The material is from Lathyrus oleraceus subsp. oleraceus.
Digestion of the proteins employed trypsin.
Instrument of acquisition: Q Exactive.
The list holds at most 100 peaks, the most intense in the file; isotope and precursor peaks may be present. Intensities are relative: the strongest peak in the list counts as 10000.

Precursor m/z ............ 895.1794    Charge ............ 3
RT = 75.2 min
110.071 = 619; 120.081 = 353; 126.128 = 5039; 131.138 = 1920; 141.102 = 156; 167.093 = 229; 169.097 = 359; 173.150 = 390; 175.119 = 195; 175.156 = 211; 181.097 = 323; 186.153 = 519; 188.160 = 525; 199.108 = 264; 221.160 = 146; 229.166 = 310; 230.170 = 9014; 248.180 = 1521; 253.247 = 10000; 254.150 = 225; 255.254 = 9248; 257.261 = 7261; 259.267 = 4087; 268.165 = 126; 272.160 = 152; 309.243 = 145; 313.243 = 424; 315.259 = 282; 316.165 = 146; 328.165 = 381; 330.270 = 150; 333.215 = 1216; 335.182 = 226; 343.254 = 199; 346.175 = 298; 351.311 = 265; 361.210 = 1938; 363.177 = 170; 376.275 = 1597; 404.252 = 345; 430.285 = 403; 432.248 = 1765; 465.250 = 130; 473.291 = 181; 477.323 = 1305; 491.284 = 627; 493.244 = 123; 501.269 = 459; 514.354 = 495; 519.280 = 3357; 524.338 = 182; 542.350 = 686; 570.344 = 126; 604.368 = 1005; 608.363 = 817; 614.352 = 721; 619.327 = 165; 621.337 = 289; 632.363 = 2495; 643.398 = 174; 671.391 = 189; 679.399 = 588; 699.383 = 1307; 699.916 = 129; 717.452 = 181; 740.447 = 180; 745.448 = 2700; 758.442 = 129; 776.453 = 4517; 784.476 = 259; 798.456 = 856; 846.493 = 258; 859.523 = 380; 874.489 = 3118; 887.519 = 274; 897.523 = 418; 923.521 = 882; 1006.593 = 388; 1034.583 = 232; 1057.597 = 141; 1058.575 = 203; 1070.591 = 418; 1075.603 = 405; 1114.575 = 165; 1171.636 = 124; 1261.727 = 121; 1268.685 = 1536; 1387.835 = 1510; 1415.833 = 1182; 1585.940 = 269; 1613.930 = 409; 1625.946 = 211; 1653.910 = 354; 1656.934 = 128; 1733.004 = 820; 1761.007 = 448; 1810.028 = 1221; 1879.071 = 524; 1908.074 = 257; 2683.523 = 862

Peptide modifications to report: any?
Yes, a TMT 6/10/11-plex tag on the N-terminus, a TMT 6/10/11-plex tag on K9 and a TMT 6/10/11-plex tag on K18.

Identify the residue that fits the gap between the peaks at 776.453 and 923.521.
With a residue mass of 147.068, phenylalanine (F) matches the gap of 147.068.

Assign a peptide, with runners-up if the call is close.
* [+229.1629]-MASILEPSK[+229.1629]PTFFPAMTK[+229.1629] | 99%

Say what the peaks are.
* 230.17 = cleaved tag
* 126.13 = reporter
* 776.45 = y5
* 519.28 = b3
* 874.49 = b6
* 745.45 = b5
* 632.36 = b4
* 361.21 = b1
* 131.14 = reporter
* 432.25 = b2
* 376.28 = y1
* 1268.69 = y9
* 1387.84 = a9
* 477.32 = y2
* 1810.03 = y12
* 333.22 = a1
* 1415.83 = b9
* 604.37 = a4
* 923.52 = y6
* 2683.52 = precursor
* 1733.00 = a12
* 608.36 = y3
* 614.35 = b4-H2O
* 542.35 = internal-PSK[+229.1629]
* 491.28 = a3
* 679.40 = y4
* 501.27 = b3-H2O
* 1761.01 = b12
* 1070.59 = y7
* 1613.93 = b11
* 328.17 = internal-PTF-H2O
* 120.08 = immonium F
* 404.25 = a2
* 346.18 = internal-PTF
* 887.52 = internal-PSK[+229.1629]PTF
* 1585.94 = a11
* 846.49 = a6
* 1908.07 = b13
* 254.15 = internal-ASI-H2O
* 1625.95 = y10
* 1058.58 = b8
* 671.39 = internal-EPSK[+229.1629]
* 524.34 = internal-PSK[+229.1629]-H2O
* 717.45 = a5
* 740.45 = internal-PSK[+229.1629]PT
* 643.40 = internal-SK[+229.1629]PT
* 272.16 = internal-ASI
* 316.17 = internal-FPA
* 758.44 = y5-H2O
* 1171.64 = y8
* 493.24 = internal-PTFF

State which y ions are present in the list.
y1, y2, y3, y4, y5, y6, y7, y8, y9, y10 and y12.

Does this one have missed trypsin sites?
No.

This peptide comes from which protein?
Pyruvate kinase (KIW84_064783, A0A9D5A6L6, Pisum sativum), residues 14 to 31.

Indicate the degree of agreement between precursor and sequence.
The error is +2.5 ppm, given a calculated m/z of 895.1772.